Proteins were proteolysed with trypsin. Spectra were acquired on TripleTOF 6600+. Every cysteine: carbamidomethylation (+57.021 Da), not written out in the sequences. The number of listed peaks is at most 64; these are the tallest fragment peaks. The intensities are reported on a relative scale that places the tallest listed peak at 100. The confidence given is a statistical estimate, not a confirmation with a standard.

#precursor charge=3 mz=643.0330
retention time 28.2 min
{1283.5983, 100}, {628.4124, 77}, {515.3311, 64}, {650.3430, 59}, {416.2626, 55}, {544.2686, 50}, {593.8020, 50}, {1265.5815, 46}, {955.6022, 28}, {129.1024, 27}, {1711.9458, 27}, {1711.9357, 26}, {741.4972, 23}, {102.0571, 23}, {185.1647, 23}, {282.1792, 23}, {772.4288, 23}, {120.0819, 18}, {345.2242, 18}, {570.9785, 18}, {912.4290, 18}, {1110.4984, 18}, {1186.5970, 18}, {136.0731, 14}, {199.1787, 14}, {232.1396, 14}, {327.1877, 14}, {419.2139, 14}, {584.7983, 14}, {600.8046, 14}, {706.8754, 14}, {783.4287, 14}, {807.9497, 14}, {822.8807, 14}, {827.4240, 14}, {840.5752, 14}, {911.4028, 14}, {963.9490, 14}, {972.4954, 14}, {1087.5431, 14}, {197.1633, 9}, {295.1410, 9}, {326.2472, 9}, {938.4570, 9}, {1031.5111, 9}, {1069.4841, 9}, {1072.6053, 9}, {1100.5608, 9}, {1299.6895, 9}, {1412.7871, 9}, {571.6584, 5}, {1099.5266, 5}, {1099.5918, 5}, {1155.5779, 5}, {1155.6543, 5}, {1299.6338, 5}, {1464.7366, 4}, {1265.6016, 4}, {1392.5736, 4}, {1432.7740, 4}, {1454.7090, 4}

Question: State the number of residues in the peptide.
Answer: Number of residues: 18.

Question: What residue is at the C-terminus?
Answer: R = arginine.

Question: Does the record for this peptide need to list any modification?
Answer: No reportable modification.

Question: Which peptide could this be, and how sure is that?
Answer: SGKKEELEADVLLVAIGR 99%

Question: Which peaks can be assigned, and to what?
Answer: 628.41 is y6, 515.33 is y5, 650.34 is b12++, 416.26 is y4, 544.27 is b10++, 593.80 is b11++, 955.60 is y9, 741.50 is y7, 772.43 is b7, 345.22 is y3, 1186.60 is b11, 232.14 is y2, 584.80 is b11-H2O++, 706.88 is b13++, 783.43 is b15-NH3++, 840.58 is y8, 972.50 is b9, 1087.54 is b10, 326.25 is internal VLL, 1299.69 is b12, 1412.79 is b13, 1155.65 is y11

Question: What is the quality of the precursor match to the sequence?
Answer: The theoretical m/z is 643.0335, which gives an error of -0.7 ppm.

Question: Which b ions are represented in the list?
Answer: b7, b9, b10, b11, b12 and b13.